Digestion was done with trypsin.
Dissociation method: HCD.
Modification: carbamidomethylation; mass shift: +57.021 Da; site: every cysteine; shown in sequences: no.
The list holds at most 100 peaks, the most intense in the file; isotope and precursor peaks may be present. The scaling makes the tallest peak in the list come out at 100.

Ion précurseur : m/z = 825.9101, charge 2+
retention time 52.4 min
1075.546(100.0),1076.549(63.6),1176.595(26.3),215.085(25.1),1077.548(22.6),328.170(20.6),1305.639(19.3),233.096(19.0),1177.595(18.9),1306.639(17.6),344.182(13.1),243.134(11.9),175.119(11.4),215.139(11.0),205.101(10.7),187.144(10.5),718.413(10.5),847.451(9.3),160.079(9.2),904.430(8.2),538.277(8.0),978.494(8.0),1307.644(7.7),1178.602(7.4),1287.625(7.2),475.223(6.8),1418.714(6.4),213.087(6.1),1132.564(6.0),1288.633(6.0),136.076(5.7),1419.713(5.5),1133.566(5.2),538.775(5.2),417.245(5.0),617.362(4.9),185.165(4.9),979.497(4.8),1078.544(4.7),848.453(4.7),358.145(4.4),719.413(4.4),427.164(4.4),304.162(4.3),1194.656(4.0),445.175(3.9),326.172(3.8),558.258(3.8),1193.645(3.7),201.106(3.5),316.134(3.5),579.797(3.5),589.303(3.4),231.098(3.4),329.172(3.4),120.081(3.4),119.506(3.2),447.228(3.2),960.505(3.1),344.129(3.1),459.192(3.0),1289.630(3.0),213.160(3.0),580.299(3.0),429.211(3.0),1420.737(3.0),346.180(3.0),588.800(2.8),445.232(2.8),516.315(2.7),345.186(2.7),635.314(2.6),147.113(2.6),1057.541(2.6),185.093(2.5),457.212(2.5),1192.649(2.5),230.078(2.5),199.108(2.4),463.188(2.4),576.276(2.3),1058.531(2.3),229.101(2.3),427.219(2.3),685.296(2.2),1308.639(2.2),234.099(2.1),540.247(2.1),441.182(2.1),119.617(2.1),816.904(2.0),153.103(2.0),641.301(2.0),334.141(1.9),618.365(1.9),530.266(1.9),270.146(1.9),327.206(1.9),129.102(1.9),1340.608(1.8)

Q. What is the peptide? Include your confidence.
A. MTIETPMETTVLER [near certain]

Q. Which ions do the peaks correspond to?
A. 175.12: y1 | 304.16: y2 | 417.25: y3 | 516.32: y4 | 617.36: y5 | 718.41: y6 | 847.45: y7 | 978.49: y8 | 1075.55: y9 | 538.28: y9^2 | 1176.60: y10 | 588.80: y10^2 | 1305.64: y11 | 1418.71: y12 | 233.10: b2 | 346.18: b3 | 475.22: b4 | 576.28: b5 | 1057.54: y9-H2O | 579.80: y10-H2O^2 | 1287.63: y11-H2O | 215.09: b2-H2O | 328.17: b3-H2O | 457.21: b4-H2O | 558.26: b5-H2O | 205.10: a2 | 447.23: a4 | 816.90: parent-H2O^2 | 185.17: internal VL-CO | 187.14: internal TI-CO | 199.11: internal TP | 201.11: internal PM-CO | 213.09: internal ET-H2O | 213.16: internal VL | 215.14: internal TI | 229.10: internal PM | 231.10: internal ET | 243.13: internal IE | 326.17: internal TIE-H2O | 344.18: internal TIE | 358.15: internal PME | 445.23: internal TIET | 459.19: internal ETPM | 463.19: internal METT | 234.10: b2+i | 329.17: b3-H2O+i | 345.19: internal TIE+i | 538.78: y9^2+i | 580.30: y10-H2O^2+i | 589.30: y10^2+i | 618.37: y5+i | 719.41: y6+i | 848.45: y7+i | 979.50: y8+i | 1076.55: y9+i | 1077.55: y9+2i | 1078.54: y9+3i | 1177.60: y10+i | 1178.60: y10+2i | 1288.63: y11-H2O+i | 1289.63: y11-H2O+2i | 1306.64: y11+i | 1307.64: y11+2i | 1308.64: y11+3i | 1419.71: y12+i

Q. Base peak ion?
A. Ion y9 is the peak at m/z 1075.546: the last 9 residues (PMETTVLER), charge 1+.

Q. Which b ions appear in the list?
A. b2, b3, b4 and b5.

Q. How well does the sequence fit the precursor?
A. theoretical_mz=825.9075; error=+3.1 ppm.